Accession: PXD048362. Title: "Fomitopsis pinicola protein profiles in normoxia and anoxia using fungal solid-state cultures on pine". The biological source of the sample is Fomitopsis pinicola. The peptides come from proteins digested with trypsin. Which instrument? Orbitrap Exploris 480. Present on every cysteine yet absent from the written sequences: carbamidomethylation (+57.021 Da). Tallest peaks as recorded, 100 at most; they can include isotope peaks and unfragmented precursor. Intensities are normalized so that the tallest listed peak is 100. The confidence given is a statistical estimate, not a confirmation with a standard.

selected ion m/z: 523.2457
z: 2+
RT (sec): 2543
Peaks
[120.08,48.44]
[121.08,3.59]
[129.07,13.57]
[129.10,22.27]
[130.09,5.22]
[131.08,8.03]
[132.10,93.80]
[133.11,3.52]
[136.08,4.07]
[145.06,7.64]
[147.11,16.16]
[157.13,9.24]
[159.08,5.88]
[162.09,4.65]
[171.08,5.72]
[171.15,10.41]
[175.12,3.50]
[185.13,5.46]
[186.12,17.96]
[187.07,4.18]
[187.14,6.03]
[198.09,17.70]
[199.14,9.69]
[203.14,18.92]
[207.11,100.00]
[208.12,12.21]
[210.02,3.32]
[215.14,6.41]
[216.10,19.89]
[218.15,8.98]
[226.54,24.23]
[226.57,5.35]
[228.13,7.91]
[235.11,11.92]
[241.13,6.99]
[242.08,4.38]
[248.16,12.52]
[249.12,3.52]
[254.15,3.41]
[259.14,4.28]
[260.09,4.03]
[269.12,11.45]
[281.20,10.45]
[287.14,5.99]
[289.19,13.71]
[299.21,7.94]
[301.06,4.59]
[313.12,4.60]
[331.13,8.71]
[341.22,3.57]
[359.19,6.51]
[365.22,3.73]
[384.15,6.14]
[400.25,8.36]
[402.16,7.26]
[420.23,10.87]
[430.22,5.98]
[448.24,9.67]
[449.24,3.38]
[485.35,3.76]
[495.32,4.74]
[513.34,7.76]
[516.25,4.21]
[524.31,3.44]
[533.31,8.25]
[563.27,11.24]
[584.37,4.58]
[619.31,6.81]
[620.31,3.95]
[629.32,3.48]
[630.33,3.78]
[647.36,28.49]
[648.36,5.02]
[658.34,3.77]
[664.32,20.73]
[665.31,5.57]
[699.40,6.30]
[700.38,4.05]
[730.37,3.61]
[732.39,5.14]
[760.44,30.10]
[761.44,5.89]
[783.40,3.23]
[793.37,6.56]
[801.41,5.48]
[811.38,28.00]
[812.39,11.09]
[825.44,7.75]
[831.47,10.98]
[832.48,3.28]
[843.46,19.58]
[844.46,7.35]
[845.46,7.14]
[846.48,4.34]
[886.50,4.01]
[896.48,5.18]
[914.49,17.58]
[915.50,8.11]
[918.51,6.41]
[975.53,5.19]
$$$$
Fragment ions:
| m/z | ion |
|---|---|
| 147.11 | y1 |
| 248.16 | y2 |
| 448.24 | y4 |
| 563.27 | y5 |
| 664.32 | y6 |
| 811.38 | y7 |
| 235.11 | b2 |
| 129.10 | y1-H2O |
| 130.09 | y1-NH3 |
| 359.19 | y3-H2O |
| 793.37 | y7-H2O |
| 207.11 | a2 |
| 120.08 | imm(F) |
| 121.08 | imm(F) isotope |
| 208.12 | a2 isotope |
| 449.24 | y4 isotope |
| 812.39 | y7 isotope |
Suggested sequence: SFFTDAETK
Reliability: 0.99
Modified residues: none | Formula: C47H68N10O17 | Calculated monoisotopic mass: 1044.4764 Da | Explained intensity: 31% | Cleavages seen: 6 of 8 | Protein match: Argonaute-like protein (FOMPIDRAFT_1023402, S8ECS4) | Location: 221-229 | Observed mass: 1044.477 Da | Stretches of unproven order: S1-F2, A6-E7
Probable co-eluting peptide: AGSALNLMAAK, 2+, precursor 523.79. Ions: b2 129.07, b3 216.10, y2 218.15, b4 287.14, y3 289.19, y4 420.23, y5 533.31, y6 647.36, y7 760.44, y9 918.51, y10 975.53